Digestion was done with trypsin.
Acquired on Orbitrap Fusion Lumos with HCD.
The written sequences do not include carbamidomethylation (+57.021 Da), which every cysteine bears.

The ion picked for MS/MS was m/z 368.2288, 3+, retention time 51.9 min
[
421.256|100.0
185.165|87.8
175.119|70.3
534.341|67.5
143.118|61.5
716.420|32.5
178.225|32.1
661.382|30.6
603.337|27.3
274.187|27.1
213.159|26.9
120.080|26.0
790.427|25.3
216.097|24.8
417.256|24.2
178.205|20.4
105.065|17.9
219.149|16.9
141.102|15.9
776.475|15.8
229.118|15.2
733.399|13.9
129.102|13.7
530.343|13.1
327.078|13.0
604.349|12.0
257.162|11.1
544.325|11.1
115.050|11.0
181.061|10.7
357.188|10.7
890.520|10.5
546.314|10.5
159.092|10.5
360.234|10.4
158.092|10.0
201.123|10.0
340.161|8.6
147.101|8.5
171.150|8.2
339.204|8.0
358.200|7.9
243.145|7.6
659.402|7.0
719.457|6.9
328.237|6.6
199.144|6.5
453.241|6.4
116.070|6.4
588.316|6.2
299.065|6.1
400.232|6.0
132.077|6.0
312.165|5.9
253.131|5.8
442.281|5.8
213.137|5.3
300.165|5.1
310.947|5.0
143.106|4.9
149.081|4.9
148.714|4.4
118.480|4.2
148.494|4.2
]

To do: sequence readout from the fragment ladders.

A neutral mass of 1101.665 Da follows from the precursor at m/z 368.2288 with charge 3+.

Reading the y ions from the C-terminus, with water plus a proton (19.018) as the start:
y1 175.119: +156.101 = R
y2 274.187: +99.068 = V
y3 421.256: +147.069 = F
y4 534.341: +113.085 = L/I
y(n) 776.475: +242.134 = a mass that would fit E + L/I, or K + N
y(n) 890.520: +114.045 = N
What is left from the last y ion to MH+: 212.15 = a mass that would fit L/I + V

That gives <212.15>N<242.134>LFVR; these steps do not settle the rest. L stands for leucine or isoleucine, which have the same mass.

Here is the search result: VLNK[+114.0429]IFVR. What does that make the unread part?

212.15: VL, 212.152 by calculation
242.134: K[+114.0429], 242.138 by calculation
Total: 1101.666 Da calculated, 1101.665 Da from the precursor.

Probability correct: 99%
Assignments: 120.08 (imm(F)) | 158.09 (y1-NH3) | 175.12 (y1) | 185.17 (a2) | 213.16 (b2) | 257.16 (y2-NH3) | 274.19 (y2) | 357.19 (NK[+114.0429] internal) | 421.26 (y3) | 534.34 (y4) | 776.48 (y5) | 890.52 (y6)